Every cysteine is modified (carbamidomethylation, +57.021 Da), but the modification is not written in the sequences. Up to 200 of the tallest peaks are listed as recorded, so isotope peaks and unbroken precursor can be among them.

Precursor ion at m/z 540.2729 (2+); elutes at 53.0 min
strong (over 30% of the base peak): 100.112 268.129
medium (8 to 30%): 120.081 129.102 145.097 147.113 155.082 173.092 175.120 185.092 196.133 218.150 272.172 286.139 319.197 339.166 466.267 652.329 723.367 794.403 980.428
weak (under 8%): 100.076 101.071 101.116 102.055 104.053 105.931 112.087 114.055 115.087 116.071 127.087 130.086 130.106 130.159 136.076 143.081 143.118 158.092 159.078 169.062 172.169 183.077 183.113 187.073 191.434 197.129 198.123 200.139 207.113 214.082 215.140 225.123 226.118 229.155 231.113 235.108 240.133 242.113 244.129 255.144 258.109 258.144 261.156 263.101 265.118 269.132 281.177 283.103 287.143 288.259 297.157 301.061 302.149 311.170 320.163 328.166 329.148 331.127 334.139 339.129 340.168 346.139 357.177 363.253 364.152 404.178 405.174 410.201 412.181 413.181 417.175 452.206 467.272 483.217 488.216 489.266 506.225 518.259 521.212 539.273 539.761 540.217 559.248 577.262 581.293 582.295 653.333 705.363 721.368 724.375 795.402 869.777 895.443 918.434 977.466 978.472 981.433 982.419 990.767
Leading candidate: (+42.01)-AATAAADFTAK
Estimated confidence: 0.99
Not ruled out: n/a
PTMs: acetylation on the N-terminus
Calculated monoisotopic mass: 1078.5295 Da
Explained intensity: 46%
From protein: Serine-threonine kinase receptor-associated protein (STRAP, Q9Y3F4)
Residues: 74-84
Protein's organism: Homo sapiens
Observed mass: 1078.531 Da
Order taken from the database: none
Fragment assignments:
114.055	b1+
120.081	immonium F
129.102	y1-H2O+
130.086	y1-NH3+
130.106	y1-H2O+ M+1
147.113	y1+
185.092	b2+
200.139	y2-H2O+
218.150	y2+
226.118	internal-ATA-H2O
244.129	internal-ATA
258.109	internal-AAD
258.144	a3+
268.129	b3-H2O+
269.132	b3-H2O+ M+1
286.139	b3+
287.143	b3+ M+1
302.149	internal-FTA-H2O
319.197	y3+
320.163	internal-FTA
329.148	internal-AAAD
334.139	internal-ADF
339.166	b4-H2O+
340.168	b4-H2O+ M+1
346.139	internal-DFT-H2O
357.177	b4+
364.152	internal-DFT
405.174	internal-AADF
410.201	b5-H2O+
466.267	y4+
467.272	y4+ M+1
581.293	y5+
582.295	y5+ M+1
652.329	y6+
653.333	y6+ M+1
705.363	y7-H2O+
723.367	y7+
724.375	y7+ M+1
794.403	y8+
795.402	y8+ M+1
895.443	y9+

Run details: The material is from Homo sapiens. Brain homogenized in SDS buffer, ultracentrifuged; pellet solubilized in formic acid; reduced, alkylated, trypsin digested; ERLIC (amine column) fractionation into ~26 fractions; nano C18 LC on Q Exactive, data-dependent HCD top10. Experimental condition: run type: fraction series; material: post-mortem brain tissue; clinical group: dementia; fraction: ERLIC fraction 09. The protease here was trypsin. Fragmentation: HCD.